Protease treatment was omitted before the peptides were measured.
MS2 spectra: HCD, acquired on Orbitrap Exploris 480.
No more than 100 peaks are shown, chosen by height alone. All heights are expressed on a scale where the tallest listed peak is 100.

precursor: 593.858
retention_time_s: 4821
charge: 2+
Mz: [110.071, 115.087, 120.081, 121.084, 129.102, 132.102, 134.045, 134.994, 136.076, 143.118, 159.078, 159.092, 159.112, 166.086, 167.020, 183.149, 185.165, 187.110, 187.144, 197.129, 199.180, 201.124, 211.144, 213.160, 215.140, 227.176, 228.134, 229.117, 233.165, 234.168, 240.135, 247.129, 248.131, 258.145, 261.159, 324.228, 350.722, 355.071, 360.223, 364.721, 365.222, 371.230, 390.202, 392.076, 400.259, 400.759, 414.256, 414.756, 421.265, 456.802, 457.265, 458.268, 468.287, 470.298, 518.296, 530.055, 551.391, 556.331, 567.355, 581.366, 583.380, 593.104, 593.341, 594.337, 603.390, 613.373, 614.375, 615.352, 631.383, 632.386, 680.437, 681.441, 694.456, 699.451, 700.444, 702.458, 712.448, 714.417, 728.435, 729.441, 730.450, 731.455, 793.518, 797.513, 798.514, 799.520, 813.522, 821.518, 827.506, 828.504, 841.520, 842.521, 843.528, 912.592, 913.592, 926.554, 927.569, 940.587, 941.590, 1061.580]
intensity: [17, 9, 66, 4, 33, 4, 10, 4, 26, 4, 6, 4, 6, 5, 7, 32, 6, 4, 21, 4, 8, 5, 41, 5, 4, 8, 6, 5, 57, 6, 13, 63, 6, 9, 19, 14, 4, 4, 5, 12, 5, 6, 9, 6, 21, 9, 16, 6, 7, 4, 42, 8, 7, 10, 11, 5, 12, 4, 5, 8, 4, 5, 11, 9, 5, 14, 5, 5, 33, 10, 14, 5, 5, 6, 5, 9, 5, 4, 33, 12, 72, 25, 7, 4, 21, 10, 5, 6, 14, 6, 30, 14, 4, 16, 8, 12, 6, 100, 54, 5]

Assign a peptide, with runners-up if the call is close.
FIEKLVPLLD 0.99

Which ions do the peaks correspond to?
y1 +D: 134.045
y2 +L: 247.129
y4 +PL: 457.265
y5 +V: 556.331
y7 +KL: 797.513
y8 +E: 926.554
b2 +FI: 261.159
b3 +E: 390.202
b4 +K: 518.296
b5 +L: 631.383
b6 +V: 730.450
b7 +P: 827.506
b7²⁺: 414.256
b8 +L: 940.587
y2-H2O: 229.117
b5-H2O: 613.373
a2: 233.165
a5: 603.390
a6: 702.458
a8: 912.592
int PL-CO: 183.149
int LV-CO: 185.165
int VP: 197.129
int LL-CO: 199.180
int PL: 211.144
int LV: 213.160
int LL: 227.176
int EK-H2O: 240.135
int EK: 258.145
int PLL: 324.228
int IEK: 371.230
int EKLV: 470.298
immonium F: 120.081
immonium F 13C: 121.084
a2 13C: 234.168
y2 13C: 248.131
b7²⁺ 13C: 414.756
y4 13C: 458.268
b5-H2O 13C: 614.375
b5 13C: 632.386
b6 13C: 731.455
b7 13C: 828.504
a8 13C: 913.592
b8 13C: 941.590

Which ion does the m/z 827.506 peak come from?
m/z 827.506 is due to b7, that is, the first 7 residues (FIEKLVP), charge 1+.

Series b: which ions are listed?
b2, b3, b4, b5, b6, b7 and b8.

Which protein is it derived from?
6-phosphogluconate dehydrogenase, decarboxylating (PGD, P52209, Homo sapiens), residues 84 to 93.